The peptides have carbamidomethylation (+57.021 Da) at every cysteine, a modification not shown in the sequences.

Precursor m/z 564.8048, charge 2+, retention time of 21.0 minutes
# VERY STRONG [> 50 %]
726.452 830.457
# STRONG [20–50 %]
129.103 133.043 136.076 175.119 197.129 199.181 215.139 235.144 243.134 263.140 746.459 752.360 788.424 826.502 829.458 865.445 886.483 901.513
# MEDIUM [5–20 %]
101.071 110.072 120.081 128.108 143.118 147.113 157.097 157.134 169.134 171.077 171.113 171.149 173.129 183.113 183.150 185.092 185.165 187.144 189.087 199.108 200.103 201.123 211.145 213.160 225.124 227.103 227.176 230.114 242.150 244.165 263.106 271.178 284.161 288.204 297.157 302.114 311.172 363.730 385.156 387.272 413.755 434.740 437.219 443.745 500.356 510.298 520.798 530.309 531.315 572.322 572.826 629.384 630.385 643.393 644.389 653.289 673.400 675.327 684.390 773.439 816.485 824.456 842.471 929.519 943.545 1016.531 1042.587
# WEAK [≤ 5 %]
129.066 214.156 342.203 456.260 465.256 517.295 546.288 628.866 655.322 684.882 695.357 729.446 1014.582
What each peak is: 133.04 is immonium C(cam), 175.12 is y1, 215.14 is a2, 225.12 is b2-H2O, 243.13 is b2, 271.18 is y2-NH3, 288.20 is y2, 342.20 is int(ELV), 363.73 is y6++, 385.16 is b3-H2O, 387.27 is y3, 434.74 is y7-H2O++, 443.75 is y7++, 500.36 is y4, 726.45 is y6, 886.48 is y7
Proposed sequence: EICPELVIR (fairly high, 90%)
Modifications: only the fixed ones; Calculated monoisotopic mass: 1127.6009 Da; Precursor error: -5.2 ppm; Explained intensity: 26%; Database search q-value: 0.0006; Protein match: Ribosomal protein uS12 methylthiotransferase RimO (rimO, Q9KNW0); Taxon: Vibrio cholerae; Neutral mass: 1127.595 Da

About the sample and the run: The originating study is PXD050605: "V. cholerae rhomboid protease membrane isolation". Origin (species): Vibrio cholerae O1 biovar El Tor str. N16961. Cells lysed by French Press, membranes pelleted by ultracentrifugation, SDS-PAGE gel cut into 10 bands, in-gel trypsin digestion, nanoLC-MS/MS on Orbitrap Fusion Lumos, data-dependent acquisition. Recorded for this sample: strain: N16961; material: membrane fraction; fraction: gel band 10. Protease for the digest: trypsin. What were the spectra measured on? Orbitrap Fusion Lumos.